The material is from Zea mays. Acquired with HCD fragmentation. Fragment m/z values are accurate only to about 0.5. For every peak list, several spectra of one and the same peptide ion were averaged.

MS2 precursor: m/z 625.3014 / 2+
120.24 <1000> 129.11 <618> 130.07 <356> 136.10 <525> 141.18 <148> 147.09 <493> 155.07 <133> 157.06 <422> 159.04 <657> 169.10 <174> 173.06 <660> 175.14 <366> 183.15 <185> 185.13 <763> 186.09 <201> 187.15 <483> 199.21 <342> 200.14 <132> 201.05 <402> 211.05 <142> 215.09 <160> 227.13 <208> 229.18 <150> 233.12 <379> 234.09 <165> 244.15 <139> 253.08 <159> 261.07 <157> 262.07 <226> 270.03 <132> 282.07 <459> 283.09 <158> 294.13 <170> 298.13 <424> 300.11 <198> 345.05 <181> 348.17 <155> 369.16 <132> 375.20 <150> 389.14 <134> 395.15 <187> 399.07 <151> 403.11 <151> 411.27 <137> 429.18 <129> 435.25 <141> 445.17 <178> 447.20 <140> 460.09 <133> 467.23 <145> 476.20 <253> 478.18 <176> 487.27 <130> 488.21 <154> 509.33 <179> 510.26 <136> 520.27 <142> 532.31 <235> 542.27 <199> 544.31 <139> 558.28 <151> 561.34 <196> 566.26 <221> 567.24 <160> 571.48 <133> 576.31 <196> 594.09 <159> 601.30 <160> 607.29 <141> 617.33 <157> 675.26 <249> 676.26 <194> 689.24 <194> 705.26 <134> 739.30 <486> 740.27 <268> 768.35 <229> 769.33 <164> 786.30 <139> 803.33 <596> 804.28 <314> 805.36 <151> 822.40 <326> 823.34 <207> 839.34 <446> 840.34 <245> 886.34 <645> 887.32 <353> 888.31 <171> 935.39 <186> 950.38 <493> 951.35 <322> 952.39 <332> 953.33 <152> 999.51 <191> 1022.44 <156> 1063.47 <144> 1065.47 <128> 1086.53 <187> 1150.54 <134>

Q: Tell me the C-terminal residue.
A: K = lysine.

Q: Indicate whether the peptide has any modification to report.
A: Yes, list oxidation on M6 and oxidation on M7.

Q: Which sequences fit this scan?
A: VSLFNM(ox)M(ox)TFK (0.99)

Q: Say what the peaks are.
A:
- imm. F, 120.24
- y1-H2O, 129.11
- y1, 147.09
- a2, 159.04
- b2-H2O, 169.10
- b2, 187.15
- b3-H2O, 282.07
- y2, 294.13
- b3, 300.11
- y3, 395.15
- b4-H2O, 429.18
- b4, 447.20
- y8²⁺, 532.31
- y4, 542.27
- b5-NH3, 544.31
- b5, 561.34
- y5, 689.24
- y6, 803.33
- y6 iso1, 804.28
- y7, 950.38
- y7 iso1, 951.35
- y8, 1063.47
- b9-NH3, 1086.53
- y9, 1150.54

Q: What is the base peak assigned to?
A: The peak at m/z 120.24 comes from imm. F, that is, the immonium ion of phenylalanine.